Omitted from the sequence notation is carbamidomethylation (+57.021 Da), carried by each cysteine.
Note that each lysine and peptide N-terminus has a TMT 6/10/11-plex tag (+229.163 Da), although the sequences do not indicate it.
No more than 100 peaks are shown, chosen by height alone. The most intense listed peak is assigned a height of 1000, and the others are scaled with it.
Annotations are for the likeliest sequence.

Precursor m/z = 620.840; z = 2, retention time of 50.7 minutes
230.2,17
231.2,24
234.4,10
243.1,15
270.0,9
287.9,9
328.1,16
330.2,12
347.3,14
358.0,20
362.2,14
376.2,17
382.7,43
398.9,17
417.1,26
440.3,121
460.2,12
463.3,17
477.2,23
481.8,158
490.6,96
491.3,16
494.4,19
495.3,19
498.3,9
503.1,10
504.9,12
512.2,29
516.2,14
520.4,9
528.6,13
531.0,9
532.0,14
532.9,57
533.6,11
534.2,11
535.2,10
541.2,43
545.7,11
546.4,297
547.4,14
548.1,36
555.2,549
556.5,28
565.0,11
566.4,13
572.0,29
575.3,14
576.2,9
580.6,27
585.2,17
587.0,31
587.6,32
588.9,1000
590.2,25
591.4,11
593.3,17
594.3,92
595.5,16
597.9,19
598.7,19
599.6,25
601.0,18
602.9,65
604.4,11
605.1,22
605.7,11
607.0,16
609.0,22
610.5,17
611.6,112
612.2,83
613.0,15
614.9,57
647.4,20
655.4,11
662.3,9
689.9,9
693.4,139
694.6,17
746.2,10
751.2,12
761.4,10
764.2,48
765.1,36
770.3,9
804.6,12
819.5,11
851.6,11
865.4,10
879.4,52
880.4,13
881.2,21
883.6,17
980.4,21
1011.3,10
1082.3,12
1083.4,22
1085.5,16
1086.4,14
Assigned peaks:
  548.1 y5
  594.3 b3
  693.4 b4
  382.7 b5 2+
  879.4 b6
  440.3 b6 2+
  980.4 b7
  490.6 b7 2+
  555.2 b8 2+
  481.8 b7-H2O 2+
  546.4 b8-H2O 2+
  611.6 p-H2O 2+
  880.4 b6 isotope
Candidate peptides: {"QHVVADTEL": 0.99}
Modified residues: only the fixed ones | Chemical formula: C51[13C]4H90N13[15N]O18 | Calculated monoisotopic mass: 1239.6662 Da | Share of listed intensity explained: 40% | Bonds covered: 6 of 8 | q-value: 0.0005 | Precursor neutral mass: 1239.665 Da | Order not fixed by the main ion series: Q1-V3

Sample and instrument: The study covers Homo sapiens and Mus musculus. Conditions of this sample: material: hippocampus; tmt channels: Ubqln2 knockout and wild type littermates mixed; method: TMT10-plex SPS-MS3, Orbitrap Fusion; fraction: 6. Peptides were generated by digestion with trypsin. Fragmentation by CID. Expect fragment mass errors of up to 0.5 m/z.